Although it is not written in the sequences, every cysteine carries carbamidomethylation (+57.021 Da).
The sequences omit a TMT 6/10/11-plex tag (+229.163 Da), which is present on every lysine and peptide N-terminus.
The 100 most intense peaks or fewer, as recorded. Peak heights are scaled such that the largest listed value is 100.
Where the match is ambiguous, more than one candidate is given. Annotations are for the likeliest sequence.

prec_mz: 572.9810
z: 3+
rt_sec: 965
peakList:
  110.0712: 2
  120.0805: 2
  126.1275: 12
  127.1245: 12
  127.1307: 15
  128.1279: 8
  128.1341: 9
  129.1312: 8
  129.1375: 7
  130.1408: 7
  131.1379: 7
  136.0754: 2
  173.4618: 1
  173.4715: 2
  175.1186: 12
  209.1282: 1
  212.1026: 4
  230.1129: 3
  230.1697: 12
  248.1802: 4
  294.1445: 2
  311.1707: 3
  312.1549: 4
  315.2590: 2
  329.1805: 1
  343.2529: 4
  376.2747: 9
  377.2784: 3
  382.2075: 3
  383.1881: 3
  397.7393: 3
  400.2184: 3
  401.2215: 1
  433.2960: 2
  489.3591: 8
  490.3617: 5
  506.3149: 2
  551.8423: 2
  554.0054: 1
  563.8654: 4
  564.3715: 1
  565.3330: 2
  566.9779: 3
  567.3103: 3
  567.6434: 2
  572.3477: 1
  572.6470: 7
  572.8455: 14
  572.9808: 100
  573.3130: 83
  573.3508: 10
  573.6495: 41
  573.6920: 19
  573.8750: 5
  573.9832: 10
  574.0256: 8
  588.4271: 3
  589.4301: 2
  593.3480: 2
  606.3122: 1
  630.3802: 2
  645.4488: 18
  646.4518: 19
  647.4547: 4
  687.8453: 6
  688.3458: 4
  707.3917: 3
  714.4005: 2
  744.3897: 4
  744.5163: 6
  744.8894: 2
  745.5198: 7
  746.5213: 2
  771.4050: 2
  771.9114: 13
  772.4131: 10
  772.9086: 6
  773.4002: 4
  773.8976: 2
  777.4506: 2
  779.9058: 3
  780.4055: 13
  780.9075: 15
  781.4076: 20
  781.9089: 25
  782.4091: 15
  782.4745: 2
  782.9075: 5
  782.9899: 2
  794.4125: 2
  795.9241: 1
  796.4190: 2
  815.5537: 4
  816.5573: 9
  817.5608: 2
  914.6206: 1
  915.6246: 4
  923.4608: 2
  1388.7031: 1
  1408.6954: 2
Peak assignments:
| m/z | ion |
|---|---|
| 572.98 | precursor+++ |
| 573.31 | precursor+++ iso1 |
| 573.65 | precursor+++ iso2 |
| 127.13 | tag reporter |
| 771.91 | b9++ |
| 126.13 | tag reporter |
| 127.12 | tag reporter |
| 175.12 | y1 |
| 230.17 | cleaved tag |
| 772.41 | b9++ iso1 |
| 573.98 | precursor+++ iso3 |
| 128.13 | tag reporter |
| 128.13 | tag reporter |
| 129.13 | tag reporter |
| 129.14 | tag reporter |
| 130.14 | tag reporter |
| 131.14 | tag reporter |
| 772.91 | b9++ iso2 |
| 687.85 | y9++ |
| 688.35 | y9++ iso1 |
| 343.25 | b1 |
| 567.31 | precursor-NH3+++ |
| 397.74 | y4++ |
| 707.39 | b4 |
| 566.98 | precursor-H2O+++ |
| 506.31 | b2 |
| 923.46 | b6 |
| 567.64 | precursor-NH3+++ iso1 |
| 777.45 | y4-NH3 |
| 593.35 | b3 |
| 315.26 | a1 |
| 120.08 | F immonium |
| 136.08 | Y immonium |
| 630.38 | y3-NH3 |
| 714.40 | b8++ |
| 606.31 | y8++ |
Peptide candidates:
1. LYSNSEFKDR, 0.99
Calculated monoisotopic mass: 1715.9248 Da; Mass error: -2.1 ppm; Matched intensity: 55%; Backbone bonds with an ion: 7 of 9; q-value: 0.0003; Neutral mass: 1715.921 Da; Stretches of unproven order: S5-E6, F7-K8

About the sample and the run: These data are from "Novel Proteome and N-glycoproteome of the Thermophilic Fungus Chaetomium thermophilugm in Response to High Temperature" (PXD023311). Sampled organism(s): Thermochaetoides thermophila. Recorded for this sample: strain: CGMCC 3.17990; material: mycelium; medium: CCM medium; time: 3 days growth; temperature: 30, 50 and 55 °C mixed in one TMT set; fraction: 6. The protease used was trypsin. Fragmentation was carried out by HCD, with Q Exactive Plus as the instrument.